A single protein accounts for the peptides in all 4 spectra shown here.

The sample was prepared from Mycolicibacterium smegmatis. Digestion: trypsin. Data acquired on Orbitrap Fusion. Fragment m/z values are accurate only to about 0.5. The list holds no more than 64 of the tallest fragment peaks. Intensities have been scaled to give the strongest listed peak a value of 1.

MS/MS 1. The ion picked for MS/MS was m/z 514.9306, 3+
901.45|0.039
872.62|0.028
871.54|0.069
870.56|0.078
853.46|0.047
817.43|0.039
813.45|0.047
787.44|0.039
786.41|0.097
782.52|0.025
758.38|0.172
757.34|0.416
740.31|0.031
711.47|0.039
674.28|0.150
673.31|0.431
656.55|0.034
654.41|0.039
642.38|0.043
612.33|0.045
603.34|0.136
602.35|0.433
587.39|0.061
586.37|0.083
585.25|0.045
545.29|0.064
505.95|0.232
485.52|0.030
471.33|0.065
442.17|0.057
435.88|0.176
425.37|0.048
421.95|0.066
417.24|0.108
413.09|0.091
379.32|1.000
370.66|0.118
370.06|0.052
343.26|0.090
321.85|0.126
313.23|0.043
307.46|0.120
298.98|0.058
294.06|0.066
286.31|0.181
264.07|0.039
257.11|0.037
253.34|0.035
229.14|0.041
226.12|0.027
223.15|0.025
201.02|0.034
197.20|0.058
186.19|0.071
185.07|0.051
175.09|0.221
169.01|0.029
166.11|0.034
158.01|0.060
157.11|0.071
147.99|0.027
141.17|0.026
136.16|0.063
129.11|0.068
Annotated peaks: {"immonium Y": 136.16, "y1-18": 157.11, "y1": 175.09, "b3(2+)": 229.14, "b4(2+)": 286.31, "b5(2+)": 321.85, "b6(2+)": 379.32, "y3": 417.24, "b7(2+)": 435.88, "b8(2+)": 471.33, "y4": 545.29, "y5-17": 585.25, "y5": 602.35, "y5 M+1": 603.34, "b5": 642.38, "y6": 673.31, "y6 M+1": 674.28, "b6": 757.34, "b6 M+1": 758.38, "y7": 786.41, "y7 M+1": 787.44, "b7": 870.56, "y8": 901.45}
Rank 1: HRYNADLAGQIER (confidence 99%)

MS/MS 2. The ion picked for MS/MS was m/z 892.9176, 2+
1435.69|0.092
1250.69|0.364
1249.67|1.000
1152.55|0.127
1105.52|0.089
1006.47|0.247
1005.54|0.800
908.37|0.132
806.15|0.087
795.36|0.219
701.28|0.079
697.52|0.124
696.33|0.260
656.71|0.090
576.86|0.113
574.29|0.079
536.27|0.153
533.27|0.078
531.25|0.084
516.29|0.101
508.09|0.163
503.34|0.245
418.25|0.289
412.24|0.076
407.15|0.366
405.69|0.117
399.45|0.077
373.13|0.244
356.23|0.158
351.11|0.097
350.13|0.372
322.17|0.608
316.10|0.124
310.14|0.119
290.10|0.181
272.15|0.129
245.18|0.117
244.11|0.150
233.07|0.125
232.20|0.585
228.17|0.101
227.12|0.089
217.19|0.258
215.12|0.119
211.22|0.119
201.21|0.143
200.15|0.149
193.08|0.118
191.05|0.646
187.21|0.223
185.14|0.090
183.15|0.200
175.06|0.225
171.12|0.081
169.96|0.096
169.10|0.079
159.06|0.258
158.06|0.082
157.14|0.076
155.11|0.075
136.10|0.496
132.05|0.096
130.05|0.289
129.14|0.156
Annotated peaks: {"y1-18": 157.14, "y1-17": 158.06, "immonium W": 159.06, "y1": 175.06, "y2-17": 215.12, "y2": 232.20, "a2": 322.17, "b2": 350.13, "b2 M+1": 351.11, "b3": 407.15, "y4": 418.25, "y9(2+)": 503.34, "y5-17": 516.29, "y5": 533.27, "b4": 536.27, "y10(2+)": 576.86, "y6": 696.33, "y6 M+1": 697.52, "y7": 795.36, "y8": 908.37, "y9": 1005.54, "y9 M+1": 1006.47, "y10": 1152.55, "y11": 1249.67, "y11 M+1": 1250.69, "y13": 1435.69}
Rank 1: YWGEPFPIVYDADGR (confidence 99%)

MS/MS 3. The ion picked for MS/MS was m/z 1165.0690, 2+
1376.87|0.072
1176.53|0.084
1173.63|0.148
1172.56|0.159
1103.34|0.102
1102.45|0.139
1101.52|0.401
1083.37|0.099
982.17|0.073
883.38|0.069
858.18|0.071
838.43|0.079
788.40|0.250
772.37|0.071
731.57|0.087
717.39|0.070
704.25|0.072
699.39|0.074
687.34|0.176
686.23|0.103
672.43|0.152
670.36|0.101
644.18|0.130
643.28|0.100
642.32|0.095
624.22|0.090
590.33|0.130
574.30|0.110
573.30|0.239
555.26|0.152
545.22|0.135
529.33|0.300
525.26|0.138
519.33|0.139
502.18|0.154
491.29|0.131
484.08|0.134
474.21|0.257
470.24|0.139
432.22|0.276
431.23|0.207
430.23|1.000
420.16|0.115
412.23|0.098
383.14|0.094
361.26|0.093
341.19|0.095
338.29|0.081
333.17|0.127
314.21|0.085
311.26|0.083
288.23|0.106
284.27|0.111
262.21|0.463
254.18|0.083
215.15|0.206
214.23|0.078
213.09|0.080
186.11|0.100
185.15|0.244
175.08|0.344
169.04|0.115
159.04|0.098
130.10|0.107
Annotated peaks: {"y1-17": 130.10, "b2": 159.04, "y2": 262.21, "b3-18": 288.23, "y3": 333.17, "y4-18": 412.23, "b4": 420.16, "y4": 430.23, "y4 M+1": 431.23, "a5": 491.29, "b5-17": 502.18, "b5": 519.33, "y5": 529.33, "b6-17": 573.30, "b6-17 M+1": 574.30, "b6": 590.33, "y13(2+)": 643.28, "b7-17": 687.34, "b7": 704.25, "y8": 788.40, "b9-17": 883.38, "y11": 1101.52, "y11 M+1": 1102.45, "y12": 1172.56, "y12 M+1": 1173.63}
Rank 1: GTFNVANPVGSLAPTDGSDVPADK (confidence 99%)

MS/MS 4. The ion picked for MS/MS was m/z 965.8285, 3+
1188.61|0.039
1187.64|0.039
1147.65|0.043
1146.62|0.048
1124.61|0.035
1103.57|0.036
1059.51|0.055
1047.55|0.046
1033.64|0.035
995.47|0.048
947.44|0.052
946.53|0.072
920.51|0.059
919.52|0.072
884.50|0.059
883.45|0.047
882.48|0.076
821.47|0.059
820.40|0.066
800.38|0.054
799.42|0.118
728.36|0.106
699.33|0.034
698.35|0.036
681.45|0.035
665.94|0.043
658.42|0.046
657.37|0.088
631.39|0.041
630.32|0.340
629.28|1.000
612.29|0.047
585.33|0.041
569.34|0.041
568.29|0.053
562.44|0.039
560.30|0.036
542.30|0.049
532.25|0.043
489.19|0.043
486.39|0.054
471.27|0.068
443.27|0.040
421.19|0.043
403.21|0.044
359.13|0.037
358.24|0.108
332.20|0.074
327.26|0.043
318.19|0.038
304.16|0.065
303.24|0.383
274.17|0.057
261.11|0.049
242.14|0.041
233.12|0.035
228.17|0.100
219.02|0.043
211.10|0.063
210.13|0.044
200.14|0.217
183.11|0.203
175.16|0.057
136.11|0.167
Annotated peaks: {"immonium Y": 136.11, "y1": 175.16, "a2": 200.14, "b2-17": 211.10, "b2": 228.17, "y2": 303.24, "y5": 532.25, "b5-17": 568.29, "b5": 585.33, "y6-17": 612.29, "y6": 629.28, "y6 M+1": 630.32, "b6-17": 681.45, "b6": 698.35, "y7": 728.36, "y8": 799.42, "y8 M+1": 800.38, "b8": 884.50, "y9": 946.53, "y9 M+1": 947.44, "b9": 1047.55, "y10": 1059.51, "b10": 1146.62, "b10 M+1": 1147.65, "y12": 1187.64}
Rank 1: QVPIFIADYVLAGYGTGAIM(+15.99)AVPGGDQR (confidence 99%)

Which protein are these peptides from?
Leucine--tRNA ligase (leuS, A0R7H5).

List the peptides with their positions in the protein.
HRYNADLAGQIER (18-30), GTFNVANPVGSLAPTDGSDVPADK (40-63), QVPIFIADYVLAGYGTGAIMAVPGGDQR (408-435), YWGEPFPIVYDADGR (513-527).

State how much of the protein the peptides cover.
Residue count: 80 covered of 953 total (8%).